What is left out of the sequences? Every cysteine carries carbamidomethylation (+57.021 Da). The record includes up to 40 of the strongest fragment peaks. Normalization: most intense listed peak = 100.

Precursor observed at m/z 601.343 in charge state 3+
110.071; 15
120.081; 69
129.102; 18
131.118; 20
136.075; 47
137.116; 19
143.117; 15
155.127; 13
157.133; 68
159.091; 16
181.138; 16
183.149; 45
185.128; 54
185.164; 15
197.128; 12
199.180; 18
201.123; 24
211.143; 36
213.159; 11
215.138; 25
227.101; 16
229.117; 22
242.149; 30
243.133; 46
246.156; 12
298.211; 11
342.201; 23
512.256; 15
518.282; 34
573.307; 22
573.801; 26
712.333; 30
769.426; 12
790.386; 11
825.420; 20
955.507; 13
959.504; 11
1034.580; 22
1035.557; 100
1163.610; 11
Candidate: ALIEVLQPLIAEHQ[+0.9840]AR
Estimated confidence: confident
Mods: deamidation on Q14
Calculated monoisotopic mass: 1801.0098 Da
Intensity explained: 67%
Source protein: Tryptophan--tRNA ligase, cytoplasmic (WARS1, P23381)
Protein's organism: Homo sapiens
Order taken from the database: A1-L2, E4-L6, P8-L9, A11-E12, H13-Q14, A15-R16
Peak labels:
| m/z | ion |
|---|---|
| 110.071 | immonium H |
| 157.133 | a2 |
| 183.149 | int PL-CO |
| 185.128 | b2 |
| 185.164 | int VL-CO |
| 201.123 | int EV-CO |
| 211.143 | int PL |
| 213.159 | int VL |
| 215.138 | int IE-CO |
| 229.117 | int EV |
| 242.149 | int LQ |
| 243.133 | int IE |
| 246.156 | y2 |
| 298.211 | b3 |
| 342.201 | int IEV |
| 512.256 | y4 |
| 518.282 | y9++ |
| 573.307 | y10-H2O++ |
| 573.801 | y10-NH3++ |
| 712.333 | y6 |
| 825.420 | y7 |
| 1035.557 | y9 |
| 1163.610 | y10 |

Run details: Sample from Homo sapiens. Sample details: material: primary proximal tubular epithelial cells; method: SILAC spike-in (heavy reference), Q Exactive. Fragmentation method: HCD.